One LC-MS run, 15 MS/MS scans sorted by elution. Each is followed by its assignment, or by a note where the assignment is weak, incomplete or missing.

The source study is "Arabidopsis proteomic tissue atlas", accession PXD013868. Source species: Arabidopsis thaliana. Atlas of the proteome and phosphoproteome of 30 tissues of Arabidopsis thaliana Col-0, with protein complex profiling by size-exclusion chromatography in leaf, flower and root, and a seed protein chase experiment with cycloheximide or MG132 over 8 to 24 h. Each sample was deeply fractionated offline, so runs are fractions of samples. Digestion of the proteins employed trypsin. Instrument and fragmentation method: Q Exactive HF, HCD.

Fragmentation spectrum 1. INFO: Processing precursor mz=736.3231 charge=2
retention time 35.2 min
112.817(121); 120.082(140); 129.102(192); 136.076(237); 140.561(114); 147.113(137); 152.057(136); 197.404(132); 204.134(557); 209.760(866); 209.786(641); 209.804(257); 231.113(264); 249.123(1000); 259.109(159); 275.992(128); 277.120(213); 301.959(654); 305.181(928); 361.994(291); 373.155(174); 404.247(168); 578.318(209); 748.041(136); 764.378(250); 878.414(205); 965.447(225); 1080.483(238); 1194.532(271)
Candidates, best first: {"EFNDSNGESSVTGK picked at isotope +1": "almost certain, 99%"}
Elemental formula: C59H91N17O27
Peak annotations: [(147.113, "y1"), (204.134, "y2"), (305.181, "y3"), (404.247, "y4"), (578.318, "y6"), (764.378, "y8"), (878.414, "y9"), (965.447, "y10"), (1080.483, "y11"), (1194.532, "y12"), (277.120, "b2"), (129.102, "y1-H2O"), (259.109, "b2-H2O"), (373.155, "b3-H2O"), (249.123, "a2"), (120.082, "immonium F")]

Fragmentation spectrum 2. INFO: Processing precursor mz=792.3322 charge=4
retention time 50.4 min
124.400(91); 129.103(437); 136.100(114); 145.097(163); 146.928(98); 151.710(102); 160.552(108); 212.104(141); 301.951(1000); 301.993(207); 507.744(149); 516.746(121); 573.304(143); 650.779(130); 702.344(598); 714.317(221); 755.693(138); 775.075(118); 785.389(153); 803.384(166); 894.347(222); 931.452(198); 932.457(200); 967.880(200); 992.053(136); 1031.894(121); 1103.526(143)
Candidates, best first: {"VRSETETQTAEMSTDM(ox)DYSC(cam)LNSHNDK picked at isotope +1": "about even, 50%", "VRSETETQTAEM(ox)STDMDYSC(cam)LNSHNDK picked at isotope +1": "less likely, 35%"}
These differ only in where the modification sits.
Peak annotations (best match): [(714.317, "y6"), (1031.894, "y17++"), (573.304, "b5"), (702.344, "b6"), (803.384, "b7"), (931.452, "b8"), (516.746, "b9++"), (1103.526, "b10"), (129.103, "y1-H2O"), (785.389, "b7-H2O"), (507.744, "b9-H2O++"), (932.457, "b8 iso1")]

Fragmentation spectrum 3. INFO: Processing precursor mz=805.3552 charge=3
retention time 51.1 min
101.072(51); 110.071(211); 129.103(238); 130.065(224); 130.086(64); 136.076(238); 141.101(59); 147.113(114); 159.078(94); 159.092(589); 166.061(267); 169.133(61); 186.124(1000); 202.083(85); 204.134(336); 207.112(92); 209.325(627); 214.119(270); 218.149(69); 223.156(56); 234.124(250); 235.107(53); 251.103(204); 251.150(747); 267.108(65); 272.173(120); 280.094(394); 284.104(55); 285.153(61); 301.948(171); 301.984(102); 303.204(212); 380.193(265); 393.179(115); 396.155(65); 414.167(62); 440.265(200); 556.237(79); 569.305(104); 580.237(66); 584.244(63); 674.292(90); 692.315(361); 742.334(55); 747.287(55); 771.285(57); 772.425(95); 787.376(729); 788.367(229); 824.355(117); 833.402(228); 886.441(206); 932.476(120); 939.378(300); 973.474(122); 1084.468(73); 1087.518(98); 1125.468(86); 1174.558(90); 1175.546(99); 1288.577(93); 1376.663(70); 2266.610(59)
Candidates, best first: {"IHEGSNGEDWNSNSVSMEHVGK picked at isotope +1": "almost certain, 98%"}
Elemental formula: C99H149N31O38S
Peak annotations: [(147.113, "y1"), (204.134, "y2"), (303.204, "y3"), (440.265, "y4"), (569.305, "y5"), (285.153, "y5++"), (787.376, "y7"), (886.441, "y8"), (973.474, "y9"), (1087.518, "y10"), (1174.558, "y11"), (1288.577, "y12"), (251.150, "b2"), (380.193, "b3"), (824.355, "b8"), (939.378, "b9"), (1125.468, "b10"), (129.103, "y1-H2O"), (130.086, "y1-NH3"), (186.124, "y2-H2O"), (223.156, "a2"), (202.083, "int SN"), (267.108, "int HE"), (110.071, "immonium H"), (159.092, "immonium W")]

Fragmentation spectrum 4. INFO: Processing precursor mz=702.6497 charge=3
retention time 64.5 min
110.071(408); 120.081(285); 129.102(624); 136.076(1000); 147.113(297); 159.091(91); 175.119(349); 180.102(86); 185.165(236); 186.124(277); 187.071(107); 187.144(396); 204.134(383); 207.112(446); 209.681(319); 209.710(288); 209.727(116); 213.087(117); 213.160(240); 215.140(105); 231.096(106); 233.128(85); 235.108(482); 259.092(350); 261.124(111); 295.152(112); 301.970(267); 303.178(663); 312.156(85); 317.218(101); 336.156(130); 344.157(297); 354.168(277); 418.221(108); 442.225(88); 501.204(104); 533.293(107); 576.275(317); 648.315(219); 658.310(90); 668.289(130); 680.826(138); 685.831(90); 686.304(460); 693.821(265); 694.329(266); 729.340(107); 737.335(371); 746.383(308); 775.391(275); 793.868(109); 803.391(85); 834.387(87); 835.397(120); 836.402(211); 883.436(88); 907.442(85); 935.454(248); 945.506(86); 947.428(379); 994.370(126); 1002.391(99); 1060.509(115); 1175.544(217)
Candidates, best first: {"EELM(ox)ESGMADLHAVSADQR picked at isotope +1": "highly likely, 95%"}
Elemental formula: C84H137N25O34S2
Peak annotations: [(175.119, "y1"), (303.178, "y2"), (576.275, "y5"), (746.383, "y7"), (883.436, "y8"), (442.225, "y8++"), (685.831, "y13++"), (729.340, "y14++"), (793.868, "y15++"), (259.092, "b2"), (994.370, "b9"), (658.310, "y6-NH3"), (648.315, "y12-H2O++"), (354.168, "b3-H2O"), (501.204, "b4-H2O"), (231.096, "a2"), (110.071, "immonium H")]

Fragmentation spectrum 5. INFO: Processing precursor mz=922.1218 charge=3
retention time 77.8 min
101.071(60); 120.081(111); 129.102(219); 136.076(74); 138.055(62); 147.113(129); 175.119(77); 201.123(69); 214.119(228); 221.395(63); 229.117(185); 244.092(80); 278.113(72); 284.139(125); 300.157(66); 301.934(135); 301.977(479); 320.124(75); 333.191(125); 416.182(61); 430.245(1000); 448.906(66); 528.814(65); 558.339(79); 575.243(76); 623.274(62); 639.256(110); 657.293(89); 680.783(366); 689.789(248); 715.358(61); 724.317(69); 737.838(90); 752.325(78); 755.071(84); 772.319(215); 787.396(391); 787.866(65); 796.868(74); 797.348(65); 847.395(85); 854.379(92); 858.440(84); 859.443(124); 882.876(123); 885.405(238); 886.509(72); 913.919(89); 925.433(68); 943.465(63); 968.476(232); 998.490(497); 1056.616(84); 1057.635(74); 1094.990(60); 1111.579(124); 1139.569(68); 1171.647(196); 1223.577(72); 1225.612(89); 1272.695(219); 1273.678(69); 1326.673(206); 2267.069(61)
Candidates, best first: {"LDADAHEVHC(cam)ETLTDGLNTLKPWK picked at isotope +1": "almost certain, 99%"}
Elemental formula: C120H187N33O40S
Peak annotations: [(147.113, "y1"), (333.191, "y2"), (430.245, "y3"), (558.339, "y4"), (886.509, "y7"), (1056.616, "y9"), (528.814, "y9++"), (1171.647, "y10"), (1272.695, "y11"), (1139.569, "y19++"), (229.117, "b2"), (300.157, "b3"), (623.274, "b6"), (752.325, "b7"), (639.256, "b11++"), (689.789, "b12++"), (796.868, "b14++"), (854.379, "b15++"), (882.876, "b16++"), (129.102, "y1-H2O"), (1223.577, "y21-H2O++"), (680.783, "b12-H2O++"), (1094.990, "b20-NH3++"), (201.123, "a2"), (284.139, "int PW")]

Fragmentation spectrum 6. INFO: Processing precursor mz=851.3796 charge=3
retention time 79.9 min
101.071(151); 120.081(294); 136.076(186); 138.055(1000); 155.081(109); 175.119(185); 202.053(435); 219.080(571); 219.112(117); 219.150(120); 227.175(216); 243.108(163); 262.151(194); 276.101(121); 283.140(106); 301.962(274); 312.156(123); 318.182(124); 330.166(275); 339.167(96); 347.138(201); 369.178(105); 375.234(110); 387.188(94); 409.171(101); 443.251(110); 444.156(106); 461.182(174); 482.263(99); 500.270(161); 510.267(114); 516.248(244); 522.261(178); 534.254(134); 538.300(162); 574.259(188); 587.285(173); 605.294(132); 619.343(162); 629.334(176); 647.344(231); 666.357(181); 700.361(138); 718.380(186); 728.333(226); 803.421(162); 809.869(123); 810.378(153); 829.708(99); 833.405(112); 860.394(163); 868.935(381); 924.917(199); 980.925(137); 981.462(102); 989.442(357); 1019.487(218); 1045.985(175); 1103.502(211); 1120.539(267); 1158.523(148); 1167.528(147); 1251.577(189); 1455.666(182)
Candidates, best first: {"AM(ox)QNLEETYGFMTSEHQYISR picked at isotope +1": "almost certain, 99%"}
Elemental formula: C109H163N29O38S2
Peak annotations: [(175.119, "y1"), (262.151, "y2"), (375.234, "y3"), (538.300, "y4"), (666.357, "y5"), (803.421, "y6"), (1019.487, "y8"), (1120.539, "y9"), (1251.577, "y10"), (1455.666, "y12"), (728.333, "y12++"), (809.869, "y13++"), (860.394, "y14++"), (924.917, "y15++"), (989.442, "y16++"), (1045.985, "y17++"), (219.080, "b2"), (347.138, "b3"), (461.182, "b4"), (574.259, "b5"), (1103.502, "y9-NH3"), (980.925, "y16-NH3++"), (1158.523, "y19-NH3++"), (155.081, "b2-CH4SO"), (283.140, "b3-CH4SO"), (444.156, "b4-NH3"), (510.267, "b5-CH4SO"), (829.708, "prec-CH4SO+++"), (243.108, "int QN"), (276.101, "int M(ox)Q"), (101.071, "immonium Q"), (120.081, "immonium F"), (136.076, "immonium Y")]

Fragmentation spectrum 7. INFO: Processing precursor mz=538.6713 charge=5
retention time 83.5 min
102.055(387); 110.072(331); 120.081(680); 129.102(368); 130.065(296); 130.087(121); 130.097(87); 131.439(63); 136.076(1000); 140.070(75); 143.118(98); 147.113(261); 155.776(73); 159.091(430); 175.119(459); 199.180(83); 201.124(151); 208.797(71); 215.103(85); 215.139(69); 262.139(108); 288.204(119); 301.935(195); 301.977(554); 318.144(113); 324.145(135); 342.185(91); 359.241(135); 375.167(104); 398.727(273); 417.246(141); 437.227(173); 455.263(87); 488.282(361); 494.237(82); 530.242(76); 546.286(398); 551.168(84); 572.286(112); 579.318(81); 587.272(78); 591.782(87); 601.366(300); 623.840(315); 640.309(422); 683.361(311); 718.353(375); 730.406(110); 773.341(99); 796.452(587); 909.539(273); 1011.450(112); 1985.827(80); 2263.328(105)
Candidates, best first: {"RHLFELLVDGNDPSNSEKFDIDK picked at isotope +1": "highly likely, 85%", "RHLFELLVDGN(deam)DPSNSEKFDIDK": "less likely, 5%"}
A deamidated peptide is hard to tell from a heavier isotope of the unmodified one.
Elemental formula: C118H182N32O40
Peak annotations (best match): [(147.113, "y1"), (262.139, "y2"), (591.782, "y10++"), (640.309, "y11++"), (683.361, "b5"), (342.185, "b5++"), (796.452, "b6"), (398.727, "b6++"), (909.539, "b7"), (455.263, "b7++"), (129.102, "y1-H2O"), (130.087, "y1-NH3"), (102.055, "immonium E"), (110.072, "immonium H"), (120.081, "immonium F")]

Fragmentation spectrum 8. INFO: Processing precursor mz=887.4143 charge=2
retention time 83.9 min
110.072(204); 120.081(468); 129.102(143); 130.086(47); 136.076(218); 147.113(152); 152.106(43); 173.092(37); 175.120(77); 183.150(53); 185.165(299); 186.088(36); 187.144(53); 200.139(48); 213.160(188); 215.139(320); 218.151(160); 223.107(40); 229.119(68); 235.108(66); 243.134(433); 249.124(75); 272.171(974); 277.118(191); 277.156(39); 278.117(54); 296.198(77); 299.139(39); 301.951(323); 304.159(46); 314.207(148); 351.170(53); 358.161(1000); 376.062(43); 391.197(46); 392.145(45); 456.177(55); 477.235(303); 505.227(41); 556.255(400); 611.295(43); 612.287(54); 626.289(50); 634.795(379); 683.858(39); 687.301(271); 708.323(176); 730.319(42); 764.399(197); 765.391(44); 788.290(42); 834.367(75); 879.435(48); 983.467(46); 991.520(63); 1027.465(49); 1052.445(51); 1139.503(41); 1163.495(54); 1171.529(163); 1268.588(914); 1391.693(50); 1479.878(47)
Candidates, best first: {"LEDFPGSSESFEMVAK picked at isotope +1": "highly likely, 90%"}
Elemental formula: C78H117N17O28S
Peak annotations: [(147.113, "y1"), (218.151, "y2"), (1027.465, "y9"), (1171.529, "y11"), (1268.588, "y12"), (634.795, "y12++"), (708.323, "y13++"), (243.134, "b2"), (358.161, "b3"), (505.227, "b4"), (129.102, "y1-H2O"), (130.086, "y1-NH3"), (200.139, "y2-H2O"), (626.289, "y12-NH3++"), (215.139, "a2"), (477.235, "a4"), (235.108, "int SF"), (249.124, "int FE-CO"), (277.118, "int FE"), (392.145, "int EDF"), (120.081, "immonium F")]

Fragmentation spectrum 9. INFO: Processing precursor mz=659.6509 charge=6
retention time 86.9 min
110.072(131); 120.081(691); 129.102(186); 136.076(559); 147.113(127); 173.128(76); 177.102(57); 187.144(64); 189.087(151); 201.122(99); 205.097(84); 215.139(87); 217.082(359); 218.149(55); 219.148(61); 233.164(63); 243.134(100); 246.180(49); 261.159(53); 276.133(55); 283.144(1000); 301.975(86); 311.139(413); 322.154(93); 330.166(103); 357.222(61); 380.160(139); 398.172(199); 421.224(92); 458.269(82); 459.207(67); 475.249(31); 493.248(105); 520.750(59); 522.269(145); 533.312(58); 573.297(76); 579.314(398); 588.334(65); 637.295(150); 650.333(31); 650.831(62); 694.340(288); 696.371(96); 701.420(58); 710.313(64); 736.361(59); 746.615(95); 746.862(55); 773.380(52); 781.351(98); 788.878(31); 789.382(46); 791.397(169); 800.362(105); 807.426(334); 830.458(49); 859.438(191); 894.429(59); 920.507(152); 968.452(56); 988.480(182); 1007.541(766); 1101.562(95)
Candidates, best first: {"FGLKEDTIDFIGHAVALHC(cam)NDNHLHQPAYDTVM(ox)R picked at isotope +2": "less likely, 30%", "FGLKEDTIDFIGHAVALHC(cam)NDN(deam)HLHQPAYDTVM(ox)R picked at isotope +1": "less likely, 15%", "FGLKEDTIDFIGHAVALHC(cam)N(deam)DNHLHQPAYDTVM(ox)R picked at isotope +1": "less likely, 10%", "other": "about even, 45%"}
A deamidated peptide is hard to tell from a heavier isotope of the unmodified one.
Peak annotations (best match): [(322.154, "y2"), (421.224, "y3"), (522.269, "y4"), (637.295, "y5"), (800.362, "y6"), (968.452, "y8"), (205.097, "b2"), (791.397, "b7"), (357.222, "y3-CH4SO"), (458.269, "y4-CH4SO"), (573.297, "y5-CH4SO"), (736.361, "y6-CH4SO"), (773.380, "b7-H2O"), (177.102, "a2"), (988.480, "prec++++"), (330.166, "int DTI"), (459.207, "int EDTI"), (110.072, "immonium H"), (120.081, "immonium F"), (136.076, "immonium Y")]

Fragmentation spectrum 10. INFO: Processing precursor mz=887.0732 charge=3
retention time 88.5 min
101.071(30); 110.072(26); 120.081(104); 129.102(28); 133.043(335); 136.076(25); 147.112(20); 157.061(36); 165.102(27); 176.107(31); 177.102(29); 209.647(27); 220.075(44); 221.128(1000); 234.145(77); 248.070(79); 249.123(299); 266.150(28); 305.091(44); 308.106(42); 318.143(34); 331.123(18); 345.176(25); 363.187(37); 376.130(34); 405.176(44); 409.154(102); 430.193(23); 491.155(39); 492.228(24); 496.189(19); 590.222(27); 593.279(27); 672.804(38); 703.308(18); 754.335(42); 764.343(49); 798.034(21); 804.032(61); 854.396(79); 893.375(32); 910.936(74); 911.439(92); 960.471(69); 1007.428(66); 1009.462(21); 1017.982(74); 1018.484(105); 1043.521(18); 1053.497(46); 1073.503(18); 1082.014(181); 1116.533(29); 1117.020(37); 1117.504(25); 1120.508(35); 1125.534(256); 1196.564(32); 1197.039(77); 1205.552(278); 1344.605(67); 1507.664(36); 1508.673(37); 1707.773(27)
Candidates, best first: {"TFC(cam)SGADVLSLYHSINEGNTEESK picked at isotope +1": "almost certain, 99%"}
Elemental formula: C112H172N30O43S
Peak annotations: [(147.112, "y1"), (234.145, "y2"), (363.187, "y3"), (492.228, "y4"), (593.279, "y5"), (764.343, "y7"), (893.375, "y8"), (1007.428, "y9"), (1120.508, "y10"), (1344.605, "y12"), (672.804, "y12++"), (1507.664, "y13"), (754.335, "y13++"), (1707.773, "y15"), (854.396, "y15++"), (910.936, "y16++"), (960.471, "y17++"), (1017.982, "y18++"), (1053.497, "y19++"), (1082.014, "y20++"), (1125.534, "y21++"), (1205.552, "y22++"), (804.032, "y22+++"), (249.123, "b2"), (409.154, "b3"), (496.189, "b4"), (129.102, "y1-H2O"), (345.176, "y3-H2O"), (1009.462, "y18-NH3++"), (1073.503, "y20-NH3++"), (1116.533, "y21-H2O++"), (1117.020, "y21-NH3++"), (1197.039, "y22-NH3++"), (221.128, "a2"), (220.075, "int C(cam)S-CO"), (248.070, "int C(cam)S"), (305.091, "int C(cam)SG"), (308.106, "int FC(cam)"), (331.123, "int SGAD"), (376.130, "int C(cam)SGA"), (110.072, "immonium H"), (120.081, "immonium F"), (133.043, "immonium C(cam)"), (136.076, "immonium Y"), (911.439, "y16++ iso1"), (1018.484, "y18++ iso1"), (1508.673, "y13 iso1")]

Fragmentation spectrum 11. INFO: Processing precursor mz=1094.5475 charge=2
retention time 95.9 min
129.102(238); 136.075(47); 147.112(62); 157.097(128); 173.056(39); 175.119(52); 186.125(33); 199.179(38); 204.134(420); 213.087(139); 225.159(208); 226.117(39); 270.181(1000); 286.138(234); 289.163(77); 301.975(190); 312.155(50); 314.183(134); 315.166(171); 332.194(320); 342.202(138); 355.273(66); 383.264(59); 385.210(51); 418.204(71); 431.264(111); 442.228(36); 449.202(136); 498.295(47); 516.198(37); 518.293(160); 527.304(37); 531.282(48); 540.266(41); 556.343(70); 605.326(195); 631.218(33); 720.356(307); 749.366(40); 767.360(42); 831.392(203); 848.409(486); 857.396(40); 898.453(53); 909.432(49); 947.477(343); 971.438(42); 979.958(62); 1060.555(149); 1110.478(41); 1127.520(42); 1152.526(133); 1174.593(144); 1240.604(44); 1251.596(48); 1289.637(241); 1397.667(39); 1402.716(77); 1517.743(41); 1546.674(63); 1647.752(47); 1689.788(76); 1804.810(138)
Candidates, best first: {"GVLLDGDDLDNLVQDSSVQGK picked at isotope +1": "almost certain, 99%"}
Elemental formula: C91H151N25O37
Peak annotations: [(147.112, "y1"), (204.134, "y2"), (332.194, "y3"), (431.264, "y4"), (518.293, "y5"), (605.326, "y6"), (720.356, "y7"), (848.409, "y8"), (947.477, "y9"), (1060.555, "y10"), (1174.593, "y11"), (1289.637, "y12"), (1402.716, "y13"), (1517.743, "y14"), (1689.788, "y16"), (1804.810, "y17"), (157.097, "b2"), (270.181, "b3"), (383.264, "b4"), (498.295, "b5"), (898.453, "b9"), (1127.520, "b11"), (1240.604, "b12"), (186.125, "y2-H2O"), (314.183, "y3-H2O"), (315.166, "y3-NH3"), (831.392, "y8-NH3"), (767.360, "b8-H2O"), (129.102, "a2"), (355.273, "a4"), (173.056, "int DG"), (286.138, "int LDG"), (342.202, "int LLD"), (442.228, "int DNLV")]

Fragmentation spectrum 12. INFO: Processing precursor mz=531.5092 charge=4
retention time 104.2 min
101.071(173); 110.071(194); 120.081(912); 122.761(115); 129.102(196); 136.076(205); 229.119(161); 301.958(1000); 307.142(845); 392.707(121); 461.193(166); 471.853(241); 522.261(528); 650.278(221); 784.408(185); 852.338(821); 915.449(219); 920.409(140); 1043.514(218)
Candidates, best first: {"DAHHPLLMQILSDDLDC(cam)K picked at isotope +2": "highly likely, 90%"}
Elemental formula: C90H145N25O30S2
Peak annotations: [(307.142, "y2"), (650.278, "y5"), (852.338, "y7"), (461.193, "b4"), (784.408, "b7"), (392.707, "b7++"), (915.449, "b8"), (1043.514, "b9"), (522.261, "b9++"), (129.102, "y1-H2O"), (229.119, "int DL"), (101.071, "immonium Q"), (110.071, "immonium H")]

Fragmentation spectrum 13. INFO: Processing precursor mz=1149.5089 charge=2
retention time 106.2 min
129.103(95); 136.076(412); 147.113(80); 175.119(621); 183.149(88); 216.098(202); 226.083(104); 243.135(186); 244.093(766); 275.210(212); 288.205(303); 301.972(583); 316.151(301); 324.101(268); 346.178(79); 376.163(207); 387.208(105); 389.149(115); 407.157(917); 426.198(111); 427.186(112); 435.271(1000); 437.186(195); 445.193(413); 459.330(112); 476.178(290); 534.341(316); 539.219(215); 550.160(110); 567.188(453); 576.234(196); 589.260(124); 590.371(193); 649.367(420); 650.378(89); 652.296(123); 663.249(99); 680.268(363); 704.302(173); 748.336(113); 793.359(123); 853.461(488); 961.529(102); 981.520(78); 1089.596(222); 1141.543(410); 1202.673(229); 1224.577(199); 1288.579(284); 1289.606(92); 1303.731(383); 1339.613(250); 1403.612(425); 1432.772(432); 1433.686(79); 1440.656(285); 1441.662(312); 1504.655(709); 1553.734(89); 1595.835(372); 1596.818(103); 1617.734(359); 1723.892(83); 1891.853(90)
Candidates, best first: {"NEYC(cam)LLTDM(ox)C(cam)QGFDVFIR picked at isotope +1": "almost certain, 99%"}
Elemental formula: C99H149N25O32S3
Peak annotations: [(175.119, "y1"), (288.205, "y2"), (435.271, "y3"), (534.341, "y4"), (649.367, "y5"), (853.461, "y7"), (981.520, "y8"), (1141.543, "y9"), (1288.579, "y10"), (1403.612, "y11"), (1504.655, "y12"), (1617.734, "y13"), (244.093, "b2"), (407.157, "b3"), (567.188, "b4"), (680.268, "b5"), (793.359, "b6"), (1224.577, "y10-CH4SO"), (1339.613, "y11-CH4SO"), (1440.656, "y12-CH4SO"), (1553.734, "y13-CH4SO"), (226.083, "b2-H2O"), (389.149, "b3-H2O"), (550.160, "b4-NH3"), (663.249, "b5-NH3"), (216.098, "a2"), (324.101, "int YC(cam)"), (387.208, "int C(cam)LL"), (437.186, "int YC(cam)L"), (136.076, "immonium Y"), (1441.662, "y12-CH4SO iso1")]

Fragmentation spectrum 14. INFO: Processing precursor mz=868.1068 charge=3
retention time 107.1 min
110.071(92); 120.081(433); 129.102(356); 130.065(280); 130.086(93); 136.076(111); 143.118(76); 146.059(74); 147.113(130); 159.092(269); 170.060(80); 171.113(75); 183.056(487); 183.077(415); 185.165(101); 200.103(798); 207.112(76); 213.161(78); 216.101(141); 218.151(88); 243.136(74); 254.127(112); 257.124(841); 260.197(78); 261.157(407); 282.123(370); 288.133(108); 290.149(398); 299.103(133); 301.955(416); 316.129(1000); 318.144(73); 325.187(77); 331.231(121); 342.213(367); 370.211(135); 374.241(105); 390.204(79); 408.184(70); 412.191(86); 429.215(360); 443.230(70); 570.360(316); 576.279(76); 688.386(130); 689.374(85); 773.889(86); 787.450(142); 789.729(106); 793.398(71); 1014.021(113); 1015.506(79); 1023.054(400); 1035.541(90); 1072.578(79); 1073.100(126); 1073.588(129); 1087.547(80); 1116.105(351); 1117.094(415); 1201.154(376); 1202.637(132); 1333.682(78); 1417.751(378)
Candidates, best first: {"WELFLEN(deam)SGVSGM(ox)HAILMPVINK": "highly likely, 85%", "other": "less likely, 15%"}
Elemental formula: C118H184N28O34S2
Peak annotations: [(147.113, "y1"), (261.157, "y2"), (374.241, "y3"), (570.360, "y5"), (1014.021, "y19++"), (1087.547, "y20++"), (316.129, "b2"), (429.215, "b3"), (576.279, "b4"), (689.374, "b5"), (129.102, "y1-H2O"), (130.086, "y1-NH3"), (288.133, "a2"), (390.204, "int ELF"), (110.071, "immonium H"), (120.081, "immonium F"), (159.092, "immonium W")]

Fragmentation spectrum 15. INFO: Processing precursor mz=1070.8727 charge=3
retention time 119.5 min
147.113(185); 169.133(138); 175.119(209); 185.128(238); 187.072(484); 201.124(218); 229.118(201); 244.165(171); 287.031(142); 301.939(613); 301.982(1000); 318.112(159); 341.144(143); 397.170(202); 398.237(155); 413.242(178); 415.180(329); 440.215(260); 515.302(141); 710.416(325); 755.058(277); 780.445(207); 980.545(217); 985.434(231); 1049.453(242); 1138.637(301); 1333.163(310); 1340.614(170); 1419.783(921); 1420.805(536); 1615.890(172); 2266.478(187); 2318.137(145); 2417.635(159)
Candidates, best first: {"EVGEMPDQVFAEFDPVPIASASLAQVHVAR picked at isotope +1": "highly likely, 90%"}
Elemental formula: C143H221N37O45S
Peak annotations: [(175.119, "y1"), (780.445, "y7"), (980.545, "y9"), (1138.637, "y11"), (1419.783, "y14"), (710.416, "y14++"), (229.118, "b2"), (415.180, "b4"), (985.434, "b9"), (397.170, "b4-H2O"), (201.124, "a2"), (318.112, "int GEM"), (341.144, "int PDQ"), (440.215, "int PDQV")]